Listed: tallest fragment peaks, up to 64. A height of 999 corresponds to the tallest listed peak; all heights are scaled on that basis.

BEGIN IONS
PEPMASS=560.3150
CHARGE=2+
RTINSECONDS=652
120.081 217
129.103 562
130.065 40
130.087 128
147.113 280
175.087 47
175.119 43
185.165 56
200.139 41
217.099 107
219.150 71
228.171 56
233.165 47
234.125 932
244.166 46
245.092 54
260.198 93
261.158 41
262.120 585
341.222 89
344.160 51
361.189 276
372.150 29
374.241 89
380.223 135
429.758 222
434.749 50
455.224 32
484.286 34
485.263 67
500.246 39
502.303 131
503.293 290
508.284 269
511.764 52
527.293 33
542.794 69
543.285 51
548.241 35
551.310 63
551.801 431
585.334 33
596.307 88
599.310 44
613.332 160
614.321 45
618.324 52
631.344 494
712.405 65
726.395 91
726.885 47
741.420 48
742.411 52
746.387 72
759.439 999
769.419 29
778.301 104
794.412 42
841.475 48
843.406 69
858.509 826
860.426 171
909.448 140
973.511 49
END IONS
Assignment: NFVKEQNIK (99%)
Monoisotopic mass: 1118.6084 Da; Mass error: +6.3 ppm; Explained intensity: 79%; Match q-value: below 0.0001; Protein match: 3-isopropylmalate dehydratase large subunit (leuC, Q6LY44); Residues whose order the peaks leave open: none
Annotation:
- 759.439: y6
- 234.125: a2
- 858.509: y7
- 262.120: b2
- 129.103: y1-18
- 631.344: y5
- 551.801: p-17(2+)
- 503.293: y8(2+)
- 147.113: y1
- 361.189: b3
- 429.758: y7(2+)
- 120.081: imm F
- 860.426: b7
- 613.332: y5-18
- 380.223: y6(2+)
- 502.303: y4
- 130.087: y1-17
- 260.198: y2
- 374.241: y3
- 746.387: b6
- 843.406: b7-17
- 551.310: p-18(2+)
- 228.171: int(VK)
- 245.092: b2-17
- 742.411: y6-17
- 618.324: b5
- 344.160: b3-17
- 973.511: b8
- 841.475: y7-17
- 614.321: y5-17
- 500.246: int(KEQN)
- 484.286: y4-18
- 372.150: int(EQN)

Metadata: The study's record names Nitratidesulfovibrio vulgaris str. Hildenborough and Methanococcus maripaludis S2. The sample: material: whole cells; medium: CCMA medium, anaerobic, 37 °C; time: stationary phase. The proteins were cleaved with trypsin. Data were collected with HCD fragmentation on Orbitrap Exploris 480.